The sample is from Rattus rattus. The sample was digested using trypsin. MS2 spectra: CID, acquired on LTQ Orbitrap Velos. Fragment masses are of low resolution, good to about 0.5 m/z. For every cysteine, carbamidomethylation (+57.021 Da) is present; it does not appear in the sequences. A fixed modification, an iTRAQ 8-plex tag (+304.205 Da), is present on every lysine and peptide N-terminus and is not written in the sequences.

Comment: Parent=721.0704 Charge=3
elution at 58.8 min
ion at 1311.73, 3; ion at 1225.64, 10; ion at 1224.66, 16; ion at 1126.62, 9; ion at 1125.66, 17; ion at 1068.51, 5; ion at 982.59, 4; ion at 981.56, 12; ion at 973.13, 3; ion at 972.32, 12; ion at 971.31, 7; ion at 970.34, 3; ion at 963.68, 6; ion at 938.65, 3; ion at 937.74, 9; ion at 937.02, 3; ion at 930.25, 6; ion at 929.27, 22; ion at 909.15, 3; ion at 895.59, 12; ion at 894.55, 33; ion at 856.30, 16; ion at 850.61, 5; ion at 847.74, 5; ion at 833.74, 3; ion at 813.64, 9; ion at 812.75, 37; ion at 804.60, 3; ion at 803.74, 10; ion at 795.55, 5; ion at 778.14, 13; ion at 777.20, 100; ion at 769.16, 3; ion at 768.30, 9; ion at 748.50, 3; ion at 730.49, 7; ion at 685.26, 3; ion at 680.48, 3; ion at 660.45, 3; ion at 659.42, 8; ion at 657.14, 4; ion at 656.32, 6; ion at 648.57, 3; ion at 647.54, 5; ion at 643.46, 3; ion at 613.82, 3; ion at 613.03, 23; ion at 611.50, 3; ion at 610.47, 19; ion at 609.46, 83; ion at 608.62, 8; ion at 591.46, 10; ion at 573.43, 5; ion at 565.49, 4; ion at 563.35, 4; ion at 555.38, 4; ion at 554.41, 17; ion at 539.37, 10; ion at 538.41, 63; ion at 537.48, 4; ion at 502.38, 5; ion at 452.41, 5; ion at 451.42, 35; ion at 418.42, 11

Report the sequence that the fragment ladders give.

The precursor has m/z 721.0704 and charge 3+, which gives a neutral mass of 2160.189 Da.

The y ions, taken from the C-terminus, build up from water plus a proton (19.018):
y1 451.42: +432.40 = K(+304.21)
y2 538.41: +86.99 = S
y3 609.46: +71.05 = A
y5 850.61: +241.15 = a gap that could be L/I + Q
y6 937.74: +87.13 = S
Delta (MH+ - last y): 1223.46 = a stretch of undetermined residues

The b-ion series, read from the N-terminus, with a start of 1.007 (one proton):
b1 418.42: +417.41 = L/I with the terminal +304.21
b2 565.49: +147.07 = F
b3 680.48: +114.99 = D
b4 795.55: +115.07 = D
b5 894.55: +99.00 = V
b6 981.56: +87.01 = S
b7 1068.51: +86.95 = S
b8 1125.66: +57.15 = G
b9 1224.66: +99.00 = V
b10 1311.73: +87.07 = S

Result: LFDDVSSGVS<241.15>ASK, incomplete where a mass is shown. L is written for L/I.

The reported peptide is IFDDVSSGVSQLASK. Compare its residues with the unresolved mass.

241.15 = QL (calculated 241.143)
Its calculated mass is 2160.189 Da, and the precursor gives 2160.189.

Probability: 0.99
Assignments:
- b12^2, 777.20
- y3, 609.46
- y2, 538.41
- b13^2, 812.75
- y1, 451.42
- b5, 894.55
- b9^2, 613.03
- y3+i, 610.47
- b8-18^2, 554.41
- b8, 1125.66
- b9, 1224.66
- b14^2, 856.30
- b5+i, 895.59
- b6, 981.56
- b1, 418.42
- b9+i, 1225.64
- y2+i, 539.37
- b13-18^2, 803.74
- y6, 937.74
- b8+i, 1126.62
- y1+i, 452.41
- b7, 1068.51
- y5, 850.61
- b4, 795.55
- a2, 537.48
- b6+i, 982.59
- b8^2, 563.35
- b2, 565.49
- b3, 680.48
- y6+i, 938.65
- b10, 1311.73